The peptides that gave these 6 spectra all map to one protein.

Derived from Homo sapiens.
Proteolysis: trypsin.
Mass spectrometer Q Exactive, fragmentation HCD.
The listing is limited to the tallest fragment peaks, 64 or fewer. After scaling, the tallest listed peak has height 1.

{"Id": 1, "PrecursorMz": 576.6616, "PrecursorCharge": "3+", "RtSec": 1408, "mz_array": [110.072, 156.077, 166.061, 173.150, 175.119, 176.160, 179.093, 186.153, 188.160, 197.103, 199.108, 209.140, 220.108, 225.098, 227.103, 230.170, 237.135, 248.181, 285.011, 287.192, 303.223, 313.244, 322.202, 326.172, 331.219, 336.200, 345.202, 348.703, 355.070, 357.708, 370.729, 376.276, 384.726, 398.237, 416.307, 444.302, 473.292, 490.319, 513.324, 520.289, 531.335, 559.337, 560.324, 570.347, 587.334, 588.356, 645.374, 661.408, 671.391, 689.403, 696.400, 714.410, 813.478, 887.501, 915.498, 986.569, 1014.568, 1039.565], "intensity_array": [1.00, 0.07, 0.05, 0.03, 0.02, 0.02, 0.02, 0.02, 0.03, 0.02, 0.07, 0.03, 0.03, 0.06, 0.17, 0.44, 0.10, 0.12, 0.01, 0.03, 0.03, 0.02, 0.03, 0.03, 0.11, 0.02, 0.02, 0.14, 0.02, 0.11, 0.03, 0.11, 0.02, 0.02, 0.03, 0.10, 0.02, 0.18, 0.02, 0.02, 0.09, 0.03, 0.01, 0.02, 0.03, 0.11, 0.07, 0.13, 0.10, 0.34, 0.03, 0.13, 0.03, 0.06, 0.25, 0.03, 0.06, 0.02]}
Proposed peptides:
1. (tmt)-TLSGTPEVHSNK(tmt)	almost certain, 99%
Matched peaks: {"110.072": "immonium H", "197.103": "internal HS-CO", "199.108": "internal TP", "209.140": "internal VH-CO", "225.098": "internal HS", "227.103": "internal PE", "230.170": "whole tag", "237.135": "internal VH", "303.223": "a1", "326.172": "internal PEV", "331.219": "b1", "348.703": "y4-H2O 2+", "357.708": "y4 2+", "376.276": "y1", "398.237": "y5-H2O 2+", "416.307": "a2", "444.302": "b2", "473.292": "y2-NH3", "490.319": "y2", "513.324": "b3-H2O", "520.289": "y7 2+", "531.335": "b3", "559.337": "y3-H2O", "560.324": "y3-NH3", "570.347": "b4-H2O", "588.356": "b4", "661.408": "a5", "671.391": "b5-H2O", "689.403": "b5", "696.400": "y4-H2O", "714.410": "y4", "813.478": "y5", "887.501": "a7", "915.498": "b7", "986.569": "a8", "1014.568": "b8", "1039.565": "y7"}

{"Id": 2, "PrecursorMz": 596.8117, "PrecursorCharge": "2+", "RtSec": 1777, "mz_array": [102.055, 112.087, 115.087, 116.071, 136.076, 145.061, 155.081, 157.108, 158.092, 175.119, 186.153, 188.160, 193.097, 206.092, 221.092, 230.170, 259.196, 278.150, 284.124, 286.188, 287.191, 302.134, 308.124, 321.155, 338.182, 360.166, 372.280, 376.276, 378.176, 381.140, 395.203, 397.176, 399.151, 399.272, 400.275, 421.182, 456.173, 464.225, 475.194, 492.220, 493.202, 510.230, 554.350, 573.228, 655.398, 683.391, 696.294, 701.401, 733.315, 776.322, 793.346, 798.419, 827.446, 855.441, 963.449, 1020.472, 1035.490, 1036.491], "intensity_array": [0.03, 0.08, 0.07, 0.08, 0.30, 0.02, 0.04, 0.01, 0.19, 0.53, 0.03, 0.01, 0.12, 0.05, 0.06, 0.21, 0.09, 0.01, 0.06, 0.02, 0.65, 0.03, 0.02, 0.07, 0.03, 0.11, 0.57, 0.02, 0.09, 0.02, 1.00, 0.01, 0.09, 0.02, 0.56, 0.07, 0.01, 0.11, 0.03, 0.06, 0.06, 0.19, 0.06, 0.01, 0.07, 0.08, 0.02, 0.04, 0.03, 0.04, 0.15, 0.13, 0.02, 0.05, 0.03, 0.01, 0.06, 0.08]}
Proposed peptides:
1. (tmt)-GIPGEDGYR	almost certain, 99%
Matched peaks: {"102.055": "immonium E", "112.087": "immonium R-NH3", "136.076": "immonium Y", "155.081": "internal PG", "157.108": "y1-H2O", "158.092": "y1-NH3", "175.119": "y1", "193.097": "internal GY-CO", "221.092": "internal GY", "230.170": "whole tag", "259.196": "a1", "284.124": "internal PGE", "287.191": "b1", "321.155": "y2-NH3", "338.182": "y2", "372.280": "a2", "378.176": "y3-NH3", "395.203": "y3", "397.176": "y7 2+", "399.151": "internal PGED", "400.275": "b2", "456.173": "internal PGEDG", "492.220": "y4-H2O", "493.202": "y4-NH3", "510.230": "y4", "554.350": "b4", "655.398": "a5", "683.391": "b5", "696.294": "y6", "776.322": "y7-NH3", "793.346": "y7", "798.419": "b6", "827.446": "a7", "855.441": "b7"}

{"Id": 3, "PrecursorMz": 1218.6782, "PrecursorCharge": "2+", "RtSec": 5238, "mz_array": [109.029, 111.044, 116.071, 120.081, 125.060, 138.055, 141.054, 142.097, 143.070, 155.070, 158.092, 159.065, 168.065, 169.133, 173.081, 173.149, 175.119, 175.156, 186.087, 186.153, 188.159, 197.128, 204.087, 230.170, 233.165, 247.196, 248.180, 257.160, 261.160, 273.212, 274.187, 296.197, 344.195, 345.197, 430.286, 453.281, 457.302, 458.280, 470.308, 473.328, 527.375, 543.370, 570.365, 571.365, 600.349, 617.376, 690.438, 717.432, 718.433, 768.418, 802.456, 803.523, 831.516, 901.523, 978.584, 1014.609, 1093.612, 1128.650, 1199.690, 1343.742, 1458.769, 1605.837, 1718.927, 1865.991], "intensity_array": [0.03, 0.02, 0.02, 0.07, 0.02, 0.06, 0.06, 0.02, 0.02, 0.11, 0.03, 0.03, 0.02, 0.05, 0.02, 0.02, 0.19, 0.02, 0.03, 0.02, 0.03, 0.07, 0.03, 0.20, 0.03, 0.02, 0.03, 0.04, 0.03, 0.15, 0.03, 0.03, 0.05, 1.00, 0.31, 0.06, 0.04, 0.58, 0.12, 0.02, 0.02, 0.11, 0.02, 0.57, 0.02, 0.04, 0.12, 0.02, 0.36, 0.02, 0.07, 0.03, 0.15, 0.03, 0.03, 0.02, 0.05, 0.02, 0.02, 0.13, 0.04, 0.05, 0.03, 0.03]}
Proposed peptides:
1. (tmt)-DILFLFDGSANLVGQFPVVR	almost certain, 99%
Matched peaks: {"120.081": "immonium F", "158.092": "y1-NH3", "169.133": "internal PV-CO", "175.119": "y1", "186.087": "internal AN", "197.128": "internal PV", "230.170": "whole tag", "233.165": "internal LF-CO", "257.160": "y2-NH3", "261.160": "internal LF", "274.187": "y2", "296.197": "internal PVV", "344.195": "internal FPV", "345.197": "b1", "430.286": "a2", "453.281": "y4-NH3", "458.280": "b2", "470.308": "y4", "543.370": "a3", "571.365": "b3", "600.349": "y11 2+", "617.376": "y5", "690.438": "a4", "718.433": "b4", "802.456": "y7", "803.523": "a5", "831.516": "b5", "901.523": "y8", "978.584": "b6", "1014.609": "y9", "1093.612": "b7", "1128.650": "y10", "1199.690": "y11", "1343.742": "y13", "1458.769": "y14", "1605.837": "y15", "1718.927": "y16", "1865.991": "y17"}

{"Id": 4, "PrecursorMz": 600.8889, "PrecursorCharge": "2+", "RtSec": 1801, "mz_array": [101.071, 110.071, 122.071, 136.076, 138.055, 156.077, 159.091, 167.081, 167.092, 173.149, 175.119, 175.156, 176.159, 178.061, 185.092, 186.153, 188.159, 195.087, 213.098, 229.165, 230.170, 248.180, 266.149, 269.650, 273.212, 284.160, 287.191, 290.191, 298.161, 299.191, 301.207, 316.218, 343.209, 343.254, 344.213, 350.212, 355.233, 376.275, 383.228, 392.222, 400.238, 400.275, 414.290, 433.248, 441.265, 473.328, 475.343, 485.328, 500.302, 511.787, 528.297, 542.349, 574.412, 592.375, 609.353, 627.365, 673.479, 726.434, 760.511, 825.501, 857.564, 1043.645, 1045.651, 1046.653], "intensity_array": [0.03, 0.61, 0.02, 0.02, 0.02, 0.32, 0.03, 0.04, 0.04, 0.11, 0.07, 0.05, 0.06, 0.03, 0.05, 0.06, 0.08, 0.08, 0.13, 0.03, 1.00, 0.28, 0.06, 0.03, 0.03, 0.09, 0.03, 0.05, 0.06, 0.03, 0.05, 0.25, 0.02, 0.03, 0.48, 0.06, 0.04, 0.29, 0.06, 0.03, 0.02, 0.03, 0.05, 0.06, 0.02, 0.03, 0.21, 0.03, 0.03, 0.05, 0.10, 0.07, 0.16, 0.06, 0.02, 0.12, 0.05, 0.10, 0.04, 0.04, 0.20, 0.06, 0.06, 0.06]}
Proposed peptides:
1. (tmt)-NPSVVVK(tmt)	almost certain, 99%
Matched peaks: {"230.170": "whole tag", "266.149": "internal PSV-H2O", "284.160": "internal PSV", "316.218": "a1", "344.213": "b1", "376.275": "y1", "383.228": "internal PSVV", "441.265": "b2", "475.343": "y2", "500.302": "a3", "528.297": "b3", "574.412": "y3", "592.375": "parent-NH3 2+", "609.353": "b4-H2O", "627.365": "b4", "673.479": "y4", "726.434": "b5", "760.511": "y5", "825.501": "b6", "857.564": "y6"}

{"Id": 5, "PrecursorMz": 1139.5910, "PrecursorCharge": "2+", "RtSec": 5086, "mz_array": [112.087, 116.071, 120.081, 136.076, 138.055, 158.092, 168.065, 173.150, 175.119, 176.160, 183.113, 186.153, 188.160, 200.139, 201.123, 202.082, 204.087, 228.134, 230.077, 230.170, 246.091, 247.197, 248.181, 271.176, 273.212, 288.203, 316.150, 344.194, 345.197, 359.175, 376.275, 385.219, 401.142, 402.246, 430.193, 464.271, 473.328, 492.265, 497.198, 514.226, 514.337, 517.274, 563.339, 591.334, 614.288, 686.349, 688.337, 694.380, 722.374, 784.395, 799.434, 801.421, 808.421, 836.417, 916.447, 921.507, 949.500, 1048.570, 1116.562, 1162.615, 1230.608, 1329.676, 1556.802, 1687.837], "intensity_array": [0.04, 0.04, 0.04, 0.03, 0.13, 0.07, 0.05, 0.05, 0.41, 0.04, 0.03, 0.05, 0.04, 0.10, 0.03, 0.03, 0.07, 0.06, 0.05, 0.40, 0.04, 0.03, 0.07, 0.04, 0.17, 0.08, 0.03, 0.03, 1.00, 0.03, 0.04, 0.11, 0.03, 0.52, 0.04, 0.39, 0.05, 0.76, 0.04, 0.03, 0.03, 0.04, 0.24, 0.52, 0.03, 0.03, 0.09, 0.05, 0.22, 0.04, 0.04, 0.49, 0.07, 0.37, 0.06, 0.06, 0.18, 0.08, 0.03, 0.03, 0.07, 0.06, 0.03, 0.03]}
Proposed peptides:
1. (tmt)-DFVMNLVNSLDIGNDNIR	almost certain, 99%
Matched peaks: {"112.087": "immonium R-NH3", "120.081": "immonium F", "158.092": "y1-NH3", "175.119": "y1", "183.113": "internal SL-H2O", "200.139": "internal NL-CO", "201.123": "internal SL", "202.082": "internal NS", "228.134": "internal NL", "230.077": "internal ND", "230.170": "whole tag", "246.091": "internal MN", "271.176": "y2-NH3", "288.203": "y2", "316.150": "internal SLD", "345.197": "b1", "359.175": "internal MNL", "385.219": "y3-NH3", "401.142": "internal GNDN", "402.246": "y3", "430.193": "internal NSLD", "464.271": "a2", "492.265": "b2", "517.274": "y4", "563.339": "a3", "591.334": "b3", "614.288": "y5-NH3", "688.337": "y6", "694.380": "a4", "722.374": "b4", "784.395": "y7-NH3", "801.421": "y7", "808.421": "a5", "836.417": "b5", "916.447": "y8", "921.507": "a6", "949.500": "b6", "1048.570": "b7", "1116.562": "y10", "1162.615": "b8", "1230.608": "y11", "1329.676": "y12", "1556.802": "y14", "1687.837": "y15"}

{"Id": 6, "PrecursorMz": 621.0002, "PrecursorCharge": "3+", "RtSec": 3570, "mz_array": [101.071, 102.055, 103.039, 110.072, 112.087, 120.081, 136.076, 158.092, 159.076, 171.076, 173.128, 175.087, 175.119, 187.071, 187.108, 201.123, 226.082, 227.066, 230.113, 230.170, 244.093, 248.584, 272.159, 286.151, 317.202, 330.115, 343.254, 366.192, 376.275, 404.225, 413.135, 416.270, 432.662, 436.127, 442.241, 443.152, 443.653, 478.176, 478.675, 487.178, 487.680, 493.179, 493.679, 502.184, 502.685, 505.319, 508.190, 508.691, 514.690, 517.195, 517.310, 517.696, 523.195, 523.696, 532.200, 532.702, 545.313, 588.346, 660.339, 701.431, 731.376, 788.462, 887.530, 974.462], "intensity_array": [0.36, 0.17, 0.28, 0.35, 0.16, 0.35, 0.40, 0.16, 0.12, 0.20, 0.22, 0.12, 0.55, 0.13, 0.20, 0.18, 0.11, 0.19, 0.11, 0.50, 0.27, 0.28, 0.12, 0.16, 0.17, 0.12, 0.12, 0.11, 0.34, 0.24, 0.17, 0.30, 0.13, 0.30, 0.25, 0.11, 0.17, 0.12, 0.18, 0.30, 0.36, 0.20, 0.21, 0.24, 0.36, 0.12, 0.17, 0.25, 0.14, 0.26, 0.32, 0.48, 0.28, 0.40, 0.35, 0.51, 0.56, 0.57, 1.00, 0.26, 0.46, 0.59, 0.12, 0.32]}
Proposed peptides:
1. (tmt)-SVEDAQDVSLALTQR	almost certain, 99%
Matched peaks: {"101.071": "immonium Q", "102.055": "immonium E", "112.087": "immonium R-NH3", "158.092": "y1-NH3", "175.119": "y1", "230.170": "whole tag", "272.159": "internal SLA", "286.151": "y2-NH3", "317.202": "b1", "404.225": "y3", "416.270": "b2", "517.310": "y4", "545.313": "b3", "588.346": "y5", "660.339": "b4", "701.431": "y6", "731.376": "b5", "788.462": "y7", "887.530": "y8", "974.462": "b7"}

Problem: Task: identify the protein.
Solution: Collagen alpha-3(VI) chain (COL6A3, P12111).